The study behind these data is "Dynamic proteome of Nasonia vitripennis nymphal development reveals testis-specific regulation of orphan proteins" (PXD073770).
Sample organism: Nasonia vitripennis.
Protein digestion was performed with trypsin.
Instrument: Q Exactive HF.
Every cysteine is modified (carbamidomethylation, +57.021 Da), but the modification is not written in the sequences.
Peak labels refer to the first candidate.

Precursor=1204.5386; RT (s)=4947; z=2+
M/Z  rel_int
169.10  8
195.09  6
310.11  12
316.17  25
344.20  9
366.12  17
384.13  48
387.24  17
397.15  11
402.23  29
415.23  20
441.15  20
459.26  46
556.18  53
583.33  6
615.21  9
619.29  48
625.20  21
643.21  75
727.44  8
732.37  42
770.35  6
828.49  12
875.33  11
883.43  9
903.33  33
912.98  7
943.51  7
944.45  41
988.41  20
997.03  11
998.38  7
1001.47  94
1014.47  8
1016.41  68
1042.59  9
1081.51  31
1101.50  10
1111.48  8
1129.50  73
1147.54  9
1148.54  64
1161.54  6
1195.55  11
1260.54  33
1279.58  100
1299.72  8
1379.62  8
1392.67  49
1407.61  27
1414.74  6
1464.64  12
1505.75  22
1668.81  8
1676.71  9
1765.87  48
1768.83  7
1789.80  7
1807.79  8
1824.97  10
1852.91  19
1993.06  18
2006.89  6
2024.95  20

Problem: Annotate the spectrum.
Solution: 402.23 [y4], 459.26 [y5], 619.29 [y6], 732.37 [y7], 944.45 [y9], 1001.47 [y10], 1148.54 [y11], 1279.58 [y12], 1392.67 [y13], 1505.75 [y14], 1668.81 [y15], 1765.87 [y16], 883.43 [y16++], 1852.91 [y17], 2024.95 [y19], 1081.51 [y20++], 384.13 [b3], 441.15 [b4], 556.18 [b5], 643.21 [b6], 903.33 [b8], 1016.41 [b9], 1129.50 [b10], 1260.54 [b11], 1407.61 [b12], 1464.64 [b13], 1676.71 [b15], 1789.80 [b16], 366.12 [b3-H2O], 625.20 [b6-H2O], 1111.48 [b10-H2O], 875.33 [a8], 988.41 [a9], 1101.50 [a10], 195.09 [int HG], 310.11 [int HGD], 397.15 [int HGDS]

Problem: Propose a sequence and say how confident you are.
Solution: DMHGDSPYLIMFGPDICGPGTK
Certainty: 99%
Lower-ranked matches: none close

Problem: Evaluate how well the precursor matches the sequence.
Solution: A theoretical m/z of 1204.5396 puts the error at -0.8 ppm.

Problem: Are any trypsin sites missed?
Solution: Missed sites: 0.

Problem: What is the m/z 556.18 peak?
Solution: What appears at m/z 556.18 is b5, namely the first 5 residues (DMHGD), charge 1+.

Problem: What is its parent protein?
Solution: Calreticulin (A0A7M6UNP1), residues 120 to 141 (other genes whose proteins hold it: 2).